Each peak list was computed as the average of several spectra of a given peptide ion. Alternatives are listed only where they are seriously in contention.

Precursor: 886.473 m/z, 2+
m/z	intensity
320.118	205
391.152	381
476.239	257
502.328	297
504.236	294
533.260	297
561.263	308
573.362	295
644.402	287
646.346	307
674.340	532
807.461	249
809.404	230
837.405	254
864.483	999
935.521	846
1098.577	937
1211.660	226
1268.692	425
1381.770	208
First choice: ADGFLGLYAGYAATLLR
Confidence: 99%
Alternatives: -
Modified residues: none
Calculated monoisotopic mass: 1770.9305 Da
Share of listed intensity explained: 100%
Bond coverage: 10 of 16
Annotation:
internal DGF	320.118
b4	391.152
a5	476.239
y4	502.328
b5	504.236
a6	533.260
b6	561.263
y5	573.362
y6	644.402
a7	646.346
b7	674.340
y7	807.461
a8	809.404
b8	837.405
y8	864.483
y9	935.521
y10	1098.577
y11	1211.660
y12	1268.692
y13	1381.770

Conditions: Source species: Zea mays. Ion dissociation was performed by CID.